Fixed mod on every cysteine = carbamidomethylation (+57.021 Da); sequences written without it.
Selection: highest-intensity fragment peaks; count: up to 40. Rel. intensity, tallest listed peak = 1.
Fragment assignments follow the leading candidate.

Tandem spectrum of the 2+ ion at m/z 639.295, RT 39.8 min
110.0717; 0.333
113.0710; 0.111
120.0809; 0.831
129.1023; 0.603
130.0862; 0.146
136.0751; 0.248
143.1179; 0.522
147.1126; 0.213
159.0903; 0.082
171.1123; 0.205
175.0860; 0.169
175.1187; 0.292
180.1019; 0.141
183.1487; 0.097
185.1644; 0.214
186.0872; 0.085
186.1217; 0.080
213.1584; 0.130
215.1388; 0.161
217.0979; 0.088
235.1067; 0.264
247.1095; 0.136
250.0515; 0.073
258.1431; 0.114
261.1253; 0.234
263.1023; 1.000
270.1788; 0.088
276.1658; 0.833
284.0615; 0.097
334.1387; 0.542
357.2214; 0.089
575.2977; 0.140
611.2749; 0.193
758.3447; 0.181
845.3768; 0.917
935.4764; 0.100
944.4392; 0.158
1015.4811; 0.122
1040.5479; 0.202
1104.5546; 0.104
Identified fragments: [(263.1023, "b2"), (845.3768, "y7"), (276.1658, "y2"), (120.0809, "imm. F"), (334.1387, "b3"), (143.1179, "internal-AV-CO"), (175.1187, "y1"), (235.1067, "a2"), (136.0751, "imm. Y"), (171.1123, "internal-AV"), (611.2749, "y5"), (758.3447, "y6"), (944.4392, "y8"), (1015.4811, "y9"), (258.1431, "internal-AVS")]
Ranking:
  FDAVSFGYDTR (very strong)
Formula: C58H80N14O19
Monoisotopic mass: 1276.5724 Da
Backbone bonds with an ion: 7 of 10
Neutral mass: 1276.575 Da

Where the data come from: Protein digestion was performed with trypsin. The mass spectrometer used was Q Exactive, with HCD as the fragmentation method.